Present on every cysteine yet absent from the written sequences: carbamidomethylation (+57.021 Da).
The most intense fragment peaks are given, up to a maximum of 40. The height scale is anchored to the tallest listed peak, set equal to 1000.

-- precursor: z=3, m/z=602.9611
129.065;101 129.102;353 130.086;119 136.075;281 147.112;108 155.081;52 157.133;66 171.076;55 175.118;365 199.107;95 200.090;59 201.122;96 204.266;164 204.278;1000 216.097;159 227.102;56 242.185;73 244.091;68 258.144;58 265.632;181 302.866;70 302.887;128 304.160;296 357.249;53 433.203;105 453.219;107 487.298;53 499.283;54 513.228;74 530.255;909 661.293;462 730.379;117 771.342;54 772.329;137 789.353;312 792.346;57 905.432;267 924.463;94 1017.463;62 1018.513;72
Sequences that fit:
1. LKEQYQDLQMPEER, 0.98
Theoretical neutral mass: 1805.8618 Da
Precursor mass error: -0.2 ppm
Bonds covered: 10 of 13
Source protein: Plakophilin-2 (Pkp2, Q9CQ73)
Taxon: Mus musculus
Peaks accounted for: 136.075 imm. Y, 175.118 y1, 199.107 internal PE-CO, 216.097 internal QD-CO, 227.102 internal PE, 242.185 b2, 244.091 internal QD, 258.144 internal KE, 265.632 y4²⁺, 304.160 y2, 433.203 y3, 453.219 b7²⁺, 499.283 b4, 513.228 y4-NH3, 530.255 y4, 661.293 y5, 771.342 y6-H2O, 772.329 y6-NH3, 789.353 y6, 905.432 b7, 1017.463 y8, 1018.513 b8

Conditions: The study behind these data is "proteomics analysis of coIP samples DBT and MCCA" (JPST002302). The sample derives from Mus musculus. Conditions of this sample: genotype: wild type; treatment: anti-DBT antibody pull-down. The sample was digested using trypsin. MS instrument: Q Exactive | fragmentation: HCD.